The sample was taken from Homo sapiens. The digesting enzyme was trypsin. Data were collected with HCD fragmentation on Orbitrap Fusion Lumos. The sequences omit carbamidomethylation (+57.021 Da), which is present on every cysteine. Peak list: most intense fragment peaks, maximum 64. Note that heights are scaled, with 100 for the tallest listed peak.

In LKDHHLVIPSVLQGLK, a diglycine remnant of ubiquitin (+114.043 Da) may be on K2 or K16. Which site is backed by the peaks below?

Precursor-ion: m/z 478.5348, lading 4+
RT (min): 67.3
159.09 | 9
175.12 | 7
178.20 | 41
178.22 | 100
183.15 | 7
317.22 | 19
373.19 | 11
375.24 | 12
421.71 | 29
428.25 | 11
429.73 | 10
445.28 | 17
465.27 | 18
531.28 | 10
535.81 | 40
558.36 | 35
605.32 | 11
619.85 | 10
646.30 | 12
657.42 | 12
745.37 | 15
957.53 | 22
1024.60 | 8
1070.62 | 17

Site assignment: K2 (LK(+114.04)DHHLVIPSVLQGLK). The signal assigned to b8 2+ at 535.81, y5 at 558.36 and b7 at 957.53 is compatible with K2 and not with K16.

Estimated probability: 99%
Identified fragments:
- 535.81: b8 2+
- 558.36: y5
- 957.53: b7
- 317.22: y3
- 1070.62: b8
- 445.28: y4
- 745.37: b5
- 657.42: y6
- 373.19: b5 2+
- 428.25: y4-NH3
- 429.73: b6 2+